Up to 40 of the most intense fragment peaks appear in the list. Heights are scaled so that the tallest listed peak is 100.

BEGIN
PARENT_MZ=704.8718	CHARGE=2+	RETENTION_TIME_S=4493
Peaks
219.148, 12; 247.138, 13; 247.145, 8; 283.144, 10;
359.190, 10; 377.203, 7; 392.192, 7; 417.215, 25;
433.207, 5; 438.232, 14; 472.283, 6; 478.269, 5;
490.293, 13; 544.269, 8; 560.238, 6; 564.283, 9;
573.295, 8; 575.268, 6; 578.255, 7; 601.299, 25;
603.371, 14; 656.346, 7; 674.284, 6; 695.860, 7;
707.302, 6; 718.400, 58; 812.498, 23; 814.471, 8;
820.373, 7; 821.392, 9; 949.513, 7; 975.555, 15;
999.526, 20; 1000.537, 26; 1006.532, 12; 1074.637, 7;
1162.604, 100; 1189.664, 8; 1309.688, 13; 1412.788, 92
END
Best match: VFYD[Dehydrated]AIDIIETK - 85%
Modified residues: dehydration on D4
Error: +0.3 ppm
Explained intensity: 46%
Cleavages seen: 8 of 11
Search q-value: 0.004
Source protein: Small ribosomal subunit protein uS7 (rpsG, A5FMY4)
Protein positions: 41-52
Species: Flavobacterium johnsoniae
Observed mass: 1407.729 Da
Order not shown by the fragments: D4-A5, E10-K12
Explained peaks:
377.20,y3
490.29,y4
603.37,y5
718.40,y6
999.53,y9
1162.60,y10
1309.69,y11
247.15,b2
578.26,b5
359.19,y3-H2O
472.28,y4-H2O
814.47,y7-NH3
573.30,y10-NH3²⁺
392.19,b3-H2O
219.15,a2
695.86,prec-H2O²⁺

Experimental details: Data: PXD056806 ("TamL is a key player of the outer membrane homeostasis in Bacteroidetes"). organism=Flavobacterium johnsoniae. Sample conditions: medium: CYE medium. The proteins had been digested by trypsin. Data were collected on timsTOF Pro.